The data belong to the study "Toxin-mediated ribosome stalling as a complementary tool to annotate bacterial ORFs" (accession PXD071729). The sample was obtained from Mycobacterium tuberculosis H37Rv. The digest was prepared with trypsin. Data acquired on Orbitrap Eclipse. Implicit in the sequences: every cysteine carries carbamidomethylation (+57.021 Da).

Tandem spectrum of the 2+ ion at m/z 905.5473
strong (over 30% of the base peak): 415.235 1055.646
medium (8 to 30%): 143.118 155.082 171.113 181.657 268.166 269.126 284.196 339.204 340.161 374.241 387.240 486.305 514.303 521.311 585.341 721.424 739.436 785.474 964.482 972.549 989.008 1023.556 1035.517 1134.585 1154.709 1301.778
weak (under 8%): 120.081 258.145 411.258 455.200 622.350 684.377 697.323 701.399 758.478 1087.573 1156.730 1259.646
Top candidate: AVAPGLFVPTVIASAVVAK
Estimated confidence: 90%
Formula: C86H144N20O22
Calculated mass: 1809.0764 Da
Precursor error: +2.0 ppm
Intensity explained: 50%
Bond coverage: 6 of 18
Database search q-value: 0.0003
Source protein: Probable acyl-CoA dehydrogenase FadE22 (fadE22, I6X654)
Measured neutral mass: 1809.080 Da
Marked peaks: 120.081 [immonium F] | 143.118 [a2] | 171.113 [b2] | 258.145 [internal SAV] | 268.166 [internal VAP] | 284.196 [internal VIA] | 339.204 [b4] | 411.258 [internal PTVI] | 415.235 [internal PGLF] | 514.303 [internal PGLFV] | 758.478 [y8] | 1055.646 [y11] | 1154.709 [y12] | 1301.778 [y13]